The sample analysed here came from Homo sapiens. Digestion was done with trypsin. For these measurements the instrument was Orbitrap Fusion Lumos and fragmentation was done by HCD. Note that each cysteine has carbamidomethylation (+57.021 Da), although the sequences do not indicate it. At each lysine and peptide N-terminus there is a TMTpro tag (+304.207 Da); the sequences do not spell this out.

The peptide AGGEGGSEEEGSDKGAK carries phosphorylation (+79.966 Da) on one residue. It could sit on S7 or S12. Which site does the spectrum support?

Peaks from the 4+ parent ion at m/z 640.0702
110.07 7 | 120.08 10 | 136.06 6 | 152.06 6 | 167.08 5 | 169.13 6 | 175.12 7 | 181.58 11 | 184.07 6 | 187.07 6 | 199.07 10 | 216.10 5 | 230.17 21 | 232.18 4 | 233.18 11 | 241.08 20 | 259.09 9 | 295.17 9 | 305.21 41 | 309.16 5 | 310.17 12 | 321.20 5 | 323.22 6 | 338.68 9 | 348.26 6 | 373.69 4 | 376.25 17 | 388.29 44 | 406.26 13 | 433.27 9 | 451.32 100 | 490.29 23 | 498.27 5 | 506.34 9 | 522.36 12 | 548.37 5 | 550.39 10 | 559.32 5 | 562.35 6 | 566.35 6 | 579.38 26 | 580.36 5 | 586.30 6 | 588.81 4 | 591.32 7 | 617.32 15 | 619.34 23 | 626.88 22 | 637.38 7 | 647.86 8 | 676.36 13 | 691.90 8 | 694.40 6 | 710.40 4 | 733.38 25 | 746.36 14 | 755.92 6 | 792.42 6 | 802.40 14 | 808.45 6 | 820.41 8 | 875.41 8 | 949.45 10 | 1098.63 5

The peptide is AGGEGGSEEEGS(ph)DKGAK; the site is S12. What is seen for b7 at 820.41 and b8 at 949.45 fits S12 and does not fit S7.

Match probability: 99%
Assigned peaks:
y1	451.32
y2	522.36
y3	579.38
y4^2	506.34
b1	376.25
b2	433.27
b3	490.29
b4	619.34
b5	676.36
b6	733.38
b7	820.41
b8	949.45
y3-17	562.35
y7-98^2	626.88
y9-98^2	755.92
b7-18	802.40
a1	348.26
a7	792.42
GE internal	187.07
EE-18 internal	241.08
EE internal	259.09
cleaved tag	305.21